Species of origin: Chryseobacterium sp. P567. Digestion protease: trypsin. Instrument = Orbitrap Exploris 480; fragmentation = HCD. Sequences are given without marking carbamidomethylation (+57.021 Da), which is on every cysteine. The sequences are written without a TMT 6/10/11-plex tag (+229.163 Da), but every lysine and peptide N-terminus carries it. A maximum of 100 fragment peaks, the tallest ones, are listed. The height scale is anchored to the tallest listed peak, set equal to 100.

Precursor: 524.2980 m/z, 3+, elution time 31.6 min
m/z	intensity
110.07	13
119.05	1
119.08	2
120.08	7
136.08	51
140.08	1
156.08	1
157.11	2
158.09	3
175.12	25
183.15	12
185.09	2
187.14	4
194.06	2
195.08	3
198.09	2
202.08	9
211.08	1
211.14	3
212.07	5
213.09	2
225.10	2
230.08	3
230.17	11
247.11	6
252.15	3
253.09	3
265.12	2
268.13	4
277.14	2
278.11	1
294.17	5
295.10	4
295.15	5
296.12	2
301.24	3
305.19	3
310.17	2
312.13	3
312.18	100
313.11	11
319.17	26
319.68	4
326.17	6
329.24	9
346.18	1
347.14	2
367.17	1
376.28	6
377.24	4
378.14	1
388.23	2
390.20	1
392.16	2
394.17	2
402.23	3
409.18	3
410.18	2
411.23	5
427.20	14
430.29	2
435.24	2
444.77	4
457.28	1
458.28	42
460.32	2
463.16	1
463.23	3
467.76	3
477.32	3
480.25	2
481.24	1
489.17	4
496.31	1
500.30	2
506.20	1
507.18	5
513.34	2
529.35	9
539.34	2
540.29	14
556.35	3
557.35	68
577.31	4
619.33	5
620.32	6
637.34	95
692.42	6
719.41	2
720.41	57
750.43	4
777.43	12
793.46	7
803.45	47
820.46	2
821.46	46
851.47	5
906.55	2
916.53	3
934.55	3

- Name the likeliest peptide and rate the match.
  VEVYTIPLDHR
Estimated confidence: 0.99

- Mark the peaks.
  110.07 (imm(H)), 136.08 (imm(Y)), 157.11 (y1-H2O), 158.09 (y1-NH3), 175.12 (y1), 183.15 (int. IP-CO), 211.14 (int. IP), 225.10 (int. DH-CO), 230.17 (whole tag), 247.11 (int. YT-H2O), 253.09 (int. DH), 265.12 (int. YT), 294.17 (y2-H2O), 295.15 (y2-NH3), 301.24 (a1), 310.17 (y5-H2O++), 312.18 (y2), 319.17 (y5++), 326.17 (int. PLD), 329.24 (b1), 410.18 (y3-NH3), 427.20 (y3), 430.29 (a2), 458.28 (b2), 463.23 (int. PLDH), 529.35 (a3), 539.34 (b3-H2O), 540.29 (y4), 557.35 (b3), 619.33 (y5-H2O), 620.32 (y5-NH3), 637.34 (y5), 692.42 (a4), 720.41 (b4), 750.43 (y6), 793.46 (a5), 803.45 (b5-H2O), 821.46 (b5), 851.47 (y7), 906.55 (a6), 916.53 (b6-H2O), 934.55 (b6)

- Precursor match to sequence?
  Theoretical m/z = 524.2979, thus error = +0.2 ppm.

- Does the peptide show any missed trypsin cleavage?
  Missed cleavages: none.

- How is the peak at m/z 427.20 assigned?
  What appears at m/z 427.20 is y3, namely the last 3 residues (DHR), charge 1+.